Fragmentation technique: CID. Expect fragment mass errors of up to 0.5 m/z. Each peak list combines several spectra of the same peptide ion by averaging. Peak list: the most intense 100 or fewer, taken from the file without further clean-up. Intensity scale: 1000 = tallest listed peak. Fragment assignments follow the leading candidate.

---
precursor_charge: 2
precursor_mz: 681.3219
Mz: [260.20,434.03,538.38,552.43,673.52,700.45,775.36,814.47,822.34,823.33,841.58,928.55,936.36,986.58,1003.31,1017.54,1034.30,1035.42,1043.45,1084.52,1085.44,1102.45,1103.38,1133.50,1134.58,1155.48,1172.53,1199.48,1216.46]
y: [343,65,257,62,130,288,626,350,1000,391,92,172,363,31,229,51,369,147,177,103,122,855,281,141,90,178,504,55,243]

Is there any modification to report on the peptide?
Yes. What should be reported: acetylation on the N-terminus and oxidation on M1.

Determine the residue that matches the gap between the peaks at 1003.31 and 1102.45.
The distance between the peaks is 99.14, which fits the residue mass of valine (V), 99.07.

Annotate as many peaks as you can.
[(1102.45, "b9"), (775.36, "b6"), (1172.53, "y10"), (814.47, "y7"), (260.20, "y2"), (700.45, "y6"), (1103.38, "b9 isotope"), (1003.31, "b8"), (1155.48, "y10-NH3"), (1043.45, "y9"), (928.55, "y8"), (1085.44, "b9-NH3"), (1084.52, "b9-H2O"), (434.03, "b3")]

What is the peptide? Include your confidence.
#1 (ac)-M(ox)EDNNLNNVLK 99%

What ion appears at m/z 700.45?
For m/z 700.45, the assignment is y6: the last 6 residues (LNNVLK), charge 1+.

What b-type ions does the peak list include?
b3, b6, b8 and b9.

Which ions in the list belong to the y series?
y2, y6, y7, y8, y9 and y10.